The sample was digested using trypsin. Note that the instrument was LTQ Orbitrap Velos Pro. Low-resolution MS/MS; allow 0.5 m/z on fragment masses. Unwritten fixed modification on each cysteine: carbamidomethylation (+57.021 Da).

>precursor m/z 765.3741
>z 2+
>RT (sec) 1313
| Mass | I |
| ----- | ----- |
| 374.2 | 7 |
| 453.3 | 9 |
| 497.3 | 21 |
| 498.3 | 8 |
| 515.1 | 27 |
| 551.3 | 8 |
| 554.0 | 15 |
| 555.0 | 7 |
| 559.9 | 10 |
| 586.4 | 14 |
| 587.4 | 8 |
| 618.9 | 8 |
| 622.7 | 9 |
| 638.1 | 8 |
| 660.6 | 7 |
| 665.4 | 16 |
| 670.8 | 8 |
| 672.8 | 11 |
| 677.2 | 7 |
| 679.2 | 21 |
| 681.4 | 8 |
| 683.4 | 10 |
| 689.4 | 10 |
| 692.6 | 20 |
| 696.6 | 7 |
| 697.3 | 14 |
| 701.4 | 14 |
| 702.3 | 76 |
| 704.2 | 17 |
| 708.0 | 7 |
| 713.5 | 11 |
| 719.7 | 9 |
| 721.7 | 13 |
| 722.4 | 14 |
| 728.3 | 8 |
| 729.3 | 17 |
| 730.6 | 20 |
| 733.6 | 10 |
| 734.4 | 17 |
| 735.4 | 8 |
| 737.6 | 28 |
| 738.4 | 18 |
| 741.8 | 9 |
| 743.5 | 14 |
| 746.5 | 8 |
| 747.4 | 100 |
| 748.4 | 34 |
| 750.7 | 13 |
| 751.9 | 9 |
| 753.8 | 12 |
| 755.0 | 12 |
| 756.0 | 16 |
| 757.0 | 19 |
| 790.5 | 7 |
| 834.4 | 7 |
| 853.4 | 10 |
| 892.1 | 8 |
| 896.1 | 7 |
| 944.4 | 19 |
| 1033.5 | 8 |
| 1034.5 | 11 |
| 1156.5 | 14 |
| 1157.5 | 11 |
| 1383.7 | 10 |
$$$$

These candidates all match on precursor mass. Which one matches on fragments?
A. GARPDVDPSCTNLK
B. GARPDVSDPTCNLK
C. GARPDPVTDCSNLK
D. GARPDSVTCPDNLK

Candidate D.

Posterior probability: 0.99
Peak labels: 374.2 y3, 586.4 y5, 746.5 y6, 1033.5 y9, 701.4 y12^2+, 497.3 b5, 683.4 b7, 944.4 b9, 1156.5 b11, 729.3 y6-NH3, 665.4 b7-H2O, 1383.7 b13 or y12-H2O, 498.3 b5 isotope, 1157.5 b11 isotope